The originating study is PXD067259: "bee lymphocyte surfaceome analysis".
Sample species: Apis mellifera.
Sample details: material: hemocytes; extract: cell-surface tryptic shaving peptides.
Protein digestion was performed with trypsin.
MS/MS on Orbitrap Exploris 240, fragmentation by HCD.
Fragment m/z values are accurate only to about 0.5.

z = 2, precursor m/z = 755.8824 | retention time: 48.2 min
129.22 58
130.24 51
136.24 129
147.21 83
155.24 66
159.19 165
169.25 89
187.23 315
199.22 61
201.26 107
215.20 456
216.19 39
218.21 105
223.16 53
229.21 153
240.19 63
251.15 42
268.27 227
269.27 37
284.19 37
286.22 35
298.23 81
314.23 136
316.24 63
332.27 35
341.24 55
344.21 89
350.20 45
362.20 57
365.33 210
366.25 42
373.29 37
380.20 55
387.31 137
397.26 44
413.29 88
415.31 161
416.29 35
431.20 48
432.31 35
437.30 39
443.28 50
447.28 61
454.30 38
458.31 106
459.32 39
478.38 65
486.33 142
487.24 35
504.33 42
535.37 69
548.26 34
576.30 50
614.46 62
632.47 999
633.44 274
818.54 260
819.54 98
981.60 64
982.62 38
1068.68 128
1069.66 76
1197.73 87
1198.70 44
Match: VDVESYWPGLFAK
Match probability: 99%
Other contenders: none
Mods: none
Precursor error: -0.1 ppm
Share of listed intensity explained: 64%
Bonds covered: 11 of 12
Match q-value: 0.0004
Source protein: Large ribosomal subunit protein P1 (406120, A0A7M6USA7)
Protein positions: 37-49
Organism: Apis mellifera
Precursor neutral mass: 1509.750 Da
Labelled peaks:
- 129.22: y1-H2O
- 136.24: Y immonium
- 147.21: y1
- 159.19: W immonium
- 187.23: a2
- 201.26: y2-NH3
- 215.20: b2
- 218.21: y2
- 286.22: a3
- 314.23: b3
- 365.33: y3
- 366.25: y3 M+1
- 415.31: a4
- 443.28: b4
- 478.38: y4
- 535.37: y5
- 614.46: y6-H2O
- 632.47: y6
- 633.44: y6 M+1
- 818.54: y7
- 819.54: y7 M+1
- 981.60: y8
- 982.62: y8 M+1
- 1068.68: y9
- 1069.66: y9 M+1
- 1197.73: y10
- 1198.70: y10 M+1